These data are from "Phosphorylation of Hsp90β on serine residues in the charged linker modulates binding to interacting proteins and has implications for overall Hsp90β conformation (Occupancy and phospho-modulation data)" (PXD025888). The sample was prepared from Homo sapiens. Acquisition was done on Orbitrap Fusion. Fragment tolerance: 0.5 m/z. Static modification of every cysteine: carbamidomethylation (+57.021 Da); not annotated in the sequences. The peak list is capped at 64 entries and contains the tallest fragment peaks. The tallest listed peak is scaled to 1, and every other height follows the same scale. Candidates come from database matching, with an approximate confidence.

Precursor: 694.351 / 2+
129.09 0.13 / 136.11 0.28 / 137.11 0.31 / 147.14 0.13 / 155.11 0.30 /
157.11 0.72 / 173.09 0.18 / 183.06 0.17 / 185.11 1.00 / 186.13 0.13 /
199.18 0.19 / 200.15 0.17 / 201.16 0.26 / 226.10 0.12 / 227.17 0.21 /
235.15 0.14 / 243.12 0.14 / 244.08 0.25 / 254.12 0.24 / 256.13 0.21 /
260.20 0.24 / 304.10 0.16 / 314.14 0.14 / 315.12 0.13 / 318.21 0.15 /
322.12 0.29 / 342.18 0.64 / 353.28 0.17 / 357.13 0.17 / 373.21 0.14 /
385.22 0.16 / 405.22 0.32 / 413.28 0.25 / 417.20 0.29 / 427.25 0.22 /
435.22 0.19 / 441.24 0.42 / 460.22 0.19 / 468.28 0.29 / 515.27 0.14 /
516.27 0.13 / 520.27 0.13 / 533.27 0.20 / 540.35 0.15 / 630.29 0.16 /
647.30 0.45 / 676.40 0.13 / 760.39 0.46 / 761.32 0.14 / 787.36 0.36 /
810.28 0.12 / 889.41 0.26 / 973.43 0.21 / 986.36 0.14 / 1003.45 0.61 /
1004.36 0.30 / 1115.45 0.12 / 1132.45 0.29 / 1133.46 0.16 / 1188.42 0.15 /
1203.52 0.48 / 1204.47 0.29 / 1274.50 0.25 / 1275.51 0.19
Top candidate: IAAENELNQSYK[+8.0142] (prob. 99%)
Modified residues: a heavy SILAC label on K12
From protein: Importin-8 (IPO8, O15397)
Position in protein: 20-31
Protein's organism: Homo sapiens
Order not fixed by the main ion series: none
Fragment annotation: 136.11 (immonium Y), 137.11 (y1-H2O), 155.11 (y1), 157.11 (a2), 185.11 (b2), 256.13 (b3), 318.21 (y2), 357.13 (a4), 385.22 (b4), 405.22 (y3), 515.27 (y4-H2O), 533.27 (y4), 630.29 (y5-NH3), 647.30 (y5), 760.39 (y6), 761.32 (y6 isotope), 889.41 (y7), 1003.45 (y8), 1004.36 (y8 isotope), 1115.45 (y9-NH3), 1132.45 (y9), 1133.46 (y9 isotope), 1203.52 (y10), 1204.47 (y10 isotope), 1274.50 (y11), 1275.51 (y11 isotope)